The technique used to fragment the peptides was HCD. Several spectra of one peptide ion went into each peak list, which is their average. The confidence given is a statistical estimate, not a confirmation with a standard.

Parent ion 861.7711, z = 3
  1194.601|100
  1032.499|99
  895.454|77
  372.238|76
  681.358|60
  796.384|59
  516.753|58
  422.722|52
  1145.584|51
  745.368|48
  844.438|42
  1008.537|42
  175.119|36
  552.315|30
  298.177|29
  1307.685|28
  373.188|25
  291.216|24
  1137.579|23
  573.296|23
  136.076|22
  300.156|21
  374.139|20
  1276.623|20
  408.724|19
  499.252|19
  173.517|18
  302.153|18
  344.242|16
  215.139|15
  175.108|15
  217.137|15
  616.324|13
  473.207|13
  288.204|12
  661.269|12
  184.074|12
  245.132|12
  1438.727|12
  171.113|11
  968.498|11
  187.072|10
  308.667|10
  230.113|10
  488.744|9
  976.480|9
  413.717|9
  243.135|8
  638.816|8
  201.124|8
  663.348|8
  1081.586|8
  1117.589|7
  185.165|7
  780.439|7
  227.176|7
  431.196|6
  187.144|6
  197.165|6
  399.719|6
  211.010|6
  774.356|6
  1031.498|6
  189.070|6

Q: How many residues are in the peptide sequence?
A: A total of 22 residues.

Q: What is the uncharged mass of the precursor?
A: The calculation (m/z − 1.00728) × 3 returns 2582.291 Da.

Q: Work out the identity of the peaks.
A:
175.119	y(1) +R
288.204	y(2) +I
552.315	y(4) +YT
681.358	y(5) +E
796.384	y(6) +D
895.454	y(7) +V
1008.537	y(8) +I
1137.579	y(9) +E
1194.601	y(10) +G
1307.685	y(11) +L
1438.727	y(12) +M
372.238	b(3) +(+144.10)-AGV
616.324	b(5) +PM(+15.99)
745.368	b(6) +E
844.438	b(7) +V
1032.499	b(9) +MG
1145.584	b(10) +L
1276.623	b(11) +M
663.348	y(5)-H2O
780.439	b(7)-CH4SO
968.498	b(9)-CH4SO
1081.586	b(10)-CH4SO
344.242	a(3)
1117.589	a(10)
171.113	internal-GL
187.072	internal-GE
187.144	internal-TI-CO
189.070	internal-MG
215.139	internal-TI
217.137	internal-LM-CO
243.135	internal-EI
245.132	internal-LM
300.156	internal-LGE
302.153	internal-MGL
374.139	internal-PM(+15.99)E
431.196	internal-MLGE
473.207	internal-VPM(+15.99)E
661.269	internal-PM(+15.99)EVMG
136.076	immonium Y

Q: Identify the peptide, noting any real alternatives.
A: (+144.10)-AGVPM(+15.99)EVMGLMLGEIVDEYTIR - near certain

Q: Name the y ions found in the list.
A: y1, y2, y4, y5, y6, y7, y8, y9, y10, y11 and y12.

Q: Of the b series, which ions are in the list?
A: b3, b5, b6, b7, b9, b10 and b11.